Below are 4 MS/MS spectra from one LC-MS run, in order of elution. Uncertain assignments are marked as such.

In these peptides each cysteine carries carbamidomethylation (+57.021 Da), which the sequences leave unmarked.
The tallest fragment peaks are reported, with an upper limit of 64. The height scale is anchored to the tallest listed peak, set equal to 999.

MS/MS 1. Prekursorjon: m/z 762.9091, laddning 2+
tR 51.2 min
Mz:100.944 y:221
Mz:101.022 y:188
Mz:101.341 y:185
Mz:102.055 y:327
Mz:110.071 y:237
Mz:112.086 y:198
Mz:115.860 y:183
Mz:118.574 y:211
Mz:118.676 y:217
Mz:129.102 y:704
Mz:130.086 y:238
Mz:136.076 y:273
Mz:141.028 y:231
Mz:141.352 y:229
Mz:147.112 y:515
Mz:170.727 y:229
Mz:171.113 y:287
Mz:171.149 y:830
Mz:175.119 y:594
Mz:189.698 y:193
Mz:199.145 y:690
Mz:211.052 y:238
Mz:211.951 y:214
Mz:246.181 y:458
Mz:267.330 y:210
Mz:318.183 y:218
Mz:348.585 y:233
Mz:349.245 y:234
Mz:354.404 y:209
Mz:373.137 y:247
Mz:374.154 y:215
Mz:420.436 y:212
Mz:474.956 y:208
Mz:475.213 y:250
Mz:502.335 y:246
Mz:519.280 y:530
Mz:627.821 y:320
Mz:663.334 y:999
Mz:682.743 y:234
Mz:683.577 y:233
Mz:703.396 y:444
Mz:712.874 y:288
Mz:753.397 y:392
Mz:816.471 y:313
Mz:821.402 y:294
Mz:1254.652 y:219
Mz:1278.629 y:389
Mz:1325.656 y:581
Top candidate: VVAGEDHLAISGEVK via the M+1 peak
Posterior probability: 0.99
Matched peaks:
Mz:100.944 y:221 ann:?
Mz:101.022 y:188 ann:?
Mz:101.341 y:185 ann:?
Mz:102.055 y:327 ann:E immonium
Mz:110.071 y:237 ann:H immonium
Mz:112.086 y:198 ann:?
Mz:115.860 y:183 ann:?
Mz:118.574 y:211 ann:?
Mz:118.676 y:217 ann:?
Mz:129.102 y:704 ann:y1-H2O
Mz:130.086 y:238 ann:y1-NH3
Mz:136.076 y:273 ann:?
Mz:141.028 y:231 ann:?
Mz:141.352 y:229 ann:?
Mz:147.112 y:515 ann:y1
Mz:170.727 y:229 ann:?
Mz:171.113 y:287 ann:int VA
Mz:171.149 y:830 ann:a2
Mz:175.119 y:594 ann:?
Mz:189.698 y:193 ann:?
Mz:199.145 y:690 ann:b2
Mz:211.052 y:238 ann:?
Mz:211.951 y:214 ann:?
Mz:246.181 y:458 ann:y2
Mz:267.330 y:210 ann:?
Mz:318.183 y:218 ann:?
Mz:348.585 y:233 ann:?
Mz:349.245 y:234 ann:?
Mz:354.404 y:209 ann:?
Mz:373.137 y:247 ann:int AGED
Mz:374.154 y:215 ann:?
Mz:420.436 y:212 ann:?
Mz:474.956 y:208 ann:?
Mz:475.213 y:250 ann:?
Mz:502.335 y:246 ann:?
Mz:519.280 y:530 ann:y5
Mz:627.821 y:320 ann:y12++
Mz:663.334 y:999 ann:y13++
Mz:682.743 y:234 ann:?
Mz:683.577 y:233 ann:?
Mz:703.396 y:444 ann:y7
Mz:712.874 y:288 ann:y14++
Mz:753.397 y:392 ann:precursor-H2O++
Mz:816.471 y:313 ann:y8
Mz:821.402 y:294 ann:b8
Mz:1254.652 y:219 ann:y12
Mz:1278.629 y:389 ann:b13
Mz:1325.656 y:581 ann:y13

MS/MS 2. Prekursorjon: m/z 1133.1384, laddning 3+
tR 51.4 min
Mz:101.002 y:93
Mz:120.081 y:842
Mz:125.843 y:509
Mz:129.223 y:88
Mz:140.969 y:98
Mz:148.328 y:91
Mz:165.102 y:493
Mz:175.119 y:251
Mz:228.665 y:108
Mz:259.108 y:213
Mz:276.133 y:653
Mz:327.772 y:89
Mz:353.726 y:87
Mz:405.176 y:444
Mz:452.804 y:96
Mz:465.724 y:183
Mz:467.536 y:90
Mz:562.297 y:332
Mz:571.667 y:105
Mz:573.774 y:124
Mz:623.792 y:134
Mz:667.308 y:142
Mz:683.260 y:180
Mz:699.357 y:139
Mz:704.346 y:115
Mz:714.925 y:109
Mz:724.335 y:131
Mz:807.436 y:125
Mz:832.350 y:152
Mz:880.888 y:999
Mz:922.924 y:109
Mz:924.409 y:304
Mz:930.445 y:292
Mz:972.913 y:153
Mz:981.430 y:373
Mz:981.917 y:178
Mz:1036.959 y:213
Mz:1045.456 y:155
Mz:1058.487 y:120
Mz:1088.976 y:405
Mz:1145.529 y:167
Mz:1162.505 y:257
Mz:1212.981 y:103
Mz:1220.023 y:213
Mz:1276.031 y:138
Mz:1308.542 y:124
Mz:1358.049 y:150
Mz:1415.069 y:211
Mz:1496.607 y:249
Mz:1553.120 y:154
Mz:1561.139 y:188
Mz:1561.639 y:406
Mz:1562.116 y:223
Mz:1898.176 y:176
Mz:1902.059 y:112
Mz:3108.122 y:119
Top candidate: FQEYDM[Oxidation]QDFSQNSPSENSTSQGSSHGGSSVR via the M+1 peak
Posterior probability: 0.99
Matched peaks:
Mz:101.002 y:93 ann:?
Mz:120.081 y:842 ann:F immonium
Mz:125.843 y:509 ann:?
Mz:129.223 y:88 ann:?
Mz:140.969 y:98 ann:?
Mz:148.328 y:91 ann:?
Mz:165.102 y:493 ann:?
Mz:175.119 y:251 ann:y1
Mz:228.665 y:108 ann:?
Mz:259.108 y:213 ann:b2-NH3
Mz:276.133 y:653 ann:b2
Mz:327.772 y:89 ann:?
Mz:353.726 y:87 ann:?
Mz:405.176 y:444 ann:b3
Mz:452.804 y:96 ann:?
Mz:465.724 y:183 ann:y10++
Mz:467.536 y:90 ann:?
Mz:562.297 y:332 ann:y6
Mz:571.667 y:105 ann:?
Mz:573.774 y:124 ann:?
Mz:623.792 y:134 ann:y13++
Mz:667.308 y:142 ann:y14++
Mz:683.260 y:180 ann:b5
Mz:699.357 y:139 ann:y7
Mz:704.346 y:115 ann:?
Mz:714.925 y:109 ann:?
Mz:724.335 y:131 ann:y15++
Mz:807.436 y:125 ann:?
Mz:832.350 y:152 ann:?
Mz:880.888 y:999 ann:y18++
Mz:922.924 y:109 ann:?
Mz:924.409 y:304 ann:y19++
Mz:930.445 y:292 ann:y10
Mz:972.913 y:153 ann:y20-NH3++
Mz:981.430 y:373 ann:y20++
Mz:981.917 y:178 ann:?
Mz:1036.959 y:213 ann:y21-NH3++
Mz:1045.456 y:155 ann:y21++
Mz:1058.487 y:120 ann:y11
Mz:1088.976 y:405 ann:y22++
Mz:1145.529 y:167 ann:y12
Mz:1162.505 y:257 ann:y23++
Mz:1212.981 y:103 ann:?
Mz:1220.023 y:213 ann:y24++
Mz:1276.031 y:138 ann:?
Mz:1308.542 y:124 ann:?
Mz:1358.049 y:150 ann:?
Mz:1415.069 y:211 ann:y27++
Mz:1496.607 y:249 ann:y28++
Mz:1553.120 y:154 ann:b29-H2O++
Mz:1561.139 y:188 ann:y29++
Mz:1561.639 y:406 ann:y29++ iso1
Mz:1562.116 y:223 ann:b29++
Mz:1898.176 y:176 ann:?
Mz:1902.059 y:112 ann:?
Mz:3108.122 y:119 ann:?

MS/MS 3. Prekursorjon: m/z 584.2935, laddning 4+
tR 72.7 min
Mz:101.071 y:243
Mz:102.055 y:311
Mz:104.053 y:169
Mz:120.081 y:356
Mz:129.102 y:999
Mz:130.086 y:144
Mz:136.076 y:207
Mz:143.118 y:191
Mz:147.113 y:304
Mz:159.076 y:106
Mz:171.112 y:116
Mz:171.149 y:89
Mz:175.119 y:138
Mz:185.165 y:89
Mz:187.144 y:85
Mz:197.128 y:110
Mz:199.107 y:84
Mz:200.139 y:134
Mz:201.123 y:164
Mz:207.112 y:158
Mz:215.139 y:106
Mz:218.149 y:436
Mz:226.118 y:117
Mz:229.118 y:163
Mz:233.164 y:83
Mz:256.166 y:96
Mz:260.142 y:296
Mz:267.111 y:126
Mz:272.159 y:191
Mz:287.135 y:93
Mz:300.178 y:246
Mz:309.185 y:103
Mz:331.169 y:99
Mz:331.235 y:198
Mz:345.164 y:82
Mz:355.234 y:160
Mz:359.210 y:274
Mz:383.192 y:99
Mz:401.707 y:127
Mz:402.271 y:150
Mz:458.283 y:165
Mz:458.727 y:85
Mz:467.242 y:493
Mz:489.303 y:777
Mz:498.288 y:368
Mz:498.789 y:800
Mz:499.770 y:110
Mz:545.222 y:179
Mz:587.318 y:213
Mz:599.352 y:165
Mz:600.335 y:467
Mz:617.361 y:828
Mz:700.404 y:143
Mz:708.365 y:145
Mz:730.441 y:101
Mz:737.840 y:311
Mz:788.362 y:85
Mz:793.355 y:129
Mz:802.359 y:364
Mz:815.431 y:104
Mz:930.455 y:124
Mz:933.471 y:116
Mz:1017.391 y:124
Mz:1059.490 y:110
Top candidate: MKVVELDDEKDGDEIQSALAK via the M+1 peak
Posterior probability: 0.99
Matched peaks:
Mz:101.071 y:243 ann:Q immonium
Mz:102.055 y:311 ann:E immonium
Mz:104.053 y:169 ann:M immonium
Mz:120.081 y:356 ann:?
Mz:129.102 y:999 ann:y1-H2O
Mz:130.086 y:144 ann:y1-NH3
Mz:136.076 y:207 ann:?
Mz:143.118 y:191 ann:?
Mz:147.113 y:304 ann:y1
Mz:159.076 y:106 ann:int SA
Mz:171.112 y:116 ann:?
Mz:171.149 y:89 ann:?
Mz:175.119 y:138 ann:?
Mz:185.165 y:89 ann:?
Mz:187.144 y:85 ann:?
Mz:197.128 y:110 ann:?
Mz:199.107 y:84 ann:?
Mz:200.139 y:134 ann:y2-H2O
Mz:201.123 y:164 ann:y2-NH3
Mz:207.112 y:158 ann:?
Mz:215.139 y:106 ann:?
Mz:218.149 y:436 ann:y2
Mz:226.118 y:117 ann:?
Mz:229.118 y:163 ann:int VE
Mz:233.164 y:83 ann:?
Mz:256.166 y:96 ann:int ALA
Mz:260.142 y:296 ann:b2
Mz:267.111 y:126 ann:?
Mz:272.159 y:191 ann:int SAL
Mz:287.135 y:93 ann:int QSA
Mz:300.178 y:246 ann:y6-H2O++
Mz:309.185 y:103 ann:y6++
Mz:331.169 y:99 ann:?
Mz:331.235 y:198 ann:y3
Mz:345.164 y:82 ann:?
Mz:355.234 y:160 ann:?
Mz:359.210 y:274 ann:b3
Mz:383.192 y:99 ann:?
Mz:401.707 y:127 ann:?
Mz:402.271 y:150 ann:y4
Mz:458.283 y:165 ann:b4
Mz:458.727 y:85 ann:?
Mz:467.242 y:493 ann:?
Mz:489.303 y:777 ann:y5
Mz:498.288 y:368 ann:?
Mz:498.789 y:800 ann:?
Mz:499.770 y:110 ann:?
Mz:545.222 y:179 ann:?
Mz:587.318 y:213 ann:b5
Mz:599.352 y:165 ann:y6-H2O
Mz:600.335 y:467 ann:y6-NH3
Mz:617.361 y:828 ann:y6
Mz:700.404 y:143 ann:b6
Mz:708.365 y:145 ann:?
Mz:730.441 y:101 ann:y7
Mz:737.840 y:311 ann:b13++
Mz:788.362 y:85 ann:?
Mz:793.355 y:129 ann:b14-H2O++
Mz:802.359 y:364 ann:b14++
Mz:815.431 y:104 ann:b7
Mz:930.455 y:124 ann:b8
Mz:933.471 y:116 ann:?
Mz:1017.391 y:124 ann:?
Mz:1059.490 y:110 ann:b9

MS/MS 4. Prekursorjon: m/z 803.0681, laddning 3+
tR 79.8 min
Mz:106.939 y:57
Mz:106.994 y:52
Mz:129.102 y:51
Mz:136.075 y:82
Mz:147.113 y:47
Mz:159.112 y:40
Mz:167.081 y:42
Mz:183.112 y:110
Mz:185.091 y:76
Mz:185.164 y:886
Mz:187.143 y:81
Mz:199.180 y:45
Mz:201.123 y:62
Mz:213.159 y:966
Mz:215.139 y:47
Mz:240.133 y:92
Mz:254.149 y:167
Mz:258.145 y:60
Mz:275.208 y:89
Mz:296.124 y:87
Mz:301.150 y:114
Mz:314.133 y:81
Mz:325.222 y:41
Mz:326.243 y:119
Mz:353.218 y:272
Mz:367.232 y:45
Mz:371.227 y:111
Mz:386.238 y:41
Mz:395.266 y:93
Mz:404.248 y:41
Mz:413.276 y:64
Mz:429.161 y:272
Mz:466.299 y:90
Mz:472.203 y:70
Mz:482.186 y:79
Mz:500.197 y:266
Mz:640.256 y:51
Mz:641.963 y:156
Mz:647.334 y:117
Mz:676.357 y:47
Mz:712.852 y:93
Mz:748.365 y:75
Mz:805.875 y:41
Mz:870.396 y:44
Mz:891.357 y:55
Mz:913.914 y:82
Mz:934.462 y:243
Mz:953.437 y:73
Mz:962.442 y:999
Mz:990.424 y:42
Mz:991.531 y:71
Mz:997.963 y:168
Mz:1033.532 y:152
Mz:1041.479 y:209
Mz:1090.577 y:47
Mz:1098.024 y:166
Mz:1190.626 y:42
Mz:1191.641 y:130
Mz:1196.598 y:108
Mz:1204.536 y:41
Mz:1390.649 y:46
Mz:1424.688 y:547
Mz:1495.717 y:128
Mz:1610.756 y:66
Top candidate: VVEHASVCLTRIAESFASSSEK
Posterior probability: 0.25
Alternatives: TIMNDSSIQFTWHELFPNVK (0.20); something unlisted (0.55)
Matched peaks, assuming the first:
Mz:106.939 y:57 ann:?
Mz:106.994 y:52 ann:?
Mz:129.102 y:51 ann:y1-H2O
Mz:136.075 y:82 ann:?
Mz:147.113 y:47 ann:y1
Mz:159.112 y:40 ann:?
Mz:167.081 y:42 ann:?
Mz:183.112 y:110 ann:?
Mz:185.091 y:76 ann:?
Mz:185.164 y:886 ann:?
Mz:187.143 y:81 ann:?
Mz:199.180 y:45 ann:?
Mz:201.123 y:62 ann:?
Mz:213.159 y:966 ann:?
Mz:215.139 y:47 ann:?
Mz:240.133 y:92 ann:?
Mz:254.149 y:167 ann:?
Mz:258.145 y:60 ann:y2-H2O
Mz:275.208 y:89 ann:?
Mz:296.124 y:87 ann:?
Mz:301.150 y:114 ann:?
Mz:314.133 y:81 ann:?
Mz:325.222 y:41 ann:?
Mz:326.243 y:119 ann:?
Mz:353.218 y:272 ann:?
Mz:367.232 y:45 ann:?
Mz:371.227 y:111 ann:?
Mz:386.238 y:41 ann:?
Mz:395.266 y:93 ann:?
Mz:404.248 y:41 ann:?
Mz:413.276 y:64 ann:?
Mz:429.161 y:272 ann:?
Mz:466.299 y:90 ann:?
Mz:472.203 y:70 ann:?
Mz:482.186 y:79 ann:?
Mz:500.197 y:266 ann:?
Mz:640.256 y:51 ann:?
Mz:641.963 y:156 ann:?
Mz:647.334 y:117 ann:y12-H2O++
Mz:676.357 y:47 ann:?
Mz:712.852 y:93 ann:?
Mz:748.365 y:75 ann:?
Mz:805.875 y:41 ann:?
Mz:870.396 y:44 ann:?
Mz:891.357 y:55 ann:?
Mz:913.914 y:82 ann:?
Mz:934.462 y:243 ann:?
Mz:953.437 y:73 ann:y9-H2O
Mz:962.442 y:999 ann:?
Mz:990.424 y:42 ann:?
Mz:991.531 y:71 ann:?
Mz:997.963 y:168 ann:?
Mz:1033.532 y:152 ann:?
Mz:1041.479 y:209 ann:?
Mz:1090.577 y:47 ann:?
Mz:1098.024 y:166 ann:?
Mz:1190.626 y:42 ann:?
Mz:1191.641 y:130 ann:?
Mz:1196.598 y:108 ann:?
Mz:1204.536 y:41 ann:?
Mz:1390.649 y:46 ann:?
Mz:1424.688 y:547 ann:?
Mz:1495.717 y:128 ann:?
Mz:1610.756 y:66 ann:?

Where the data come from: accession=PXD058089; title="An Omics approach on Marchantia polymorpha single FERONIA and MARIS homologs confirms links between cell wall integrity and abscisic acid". Species sampled: Marchantia polymorpha. Experimental condition: run type: fraction series; material: thallus with rhizoids; pooled conditions: Tak-1, Tak-2, Mpfer-1, Mpmri-1; extract: strong cation exchange fractionation; fraction: SCX fraction 7. The protease here was trypsin. Instrument used: Q Exactive Plus. Fragmentation used: HCD.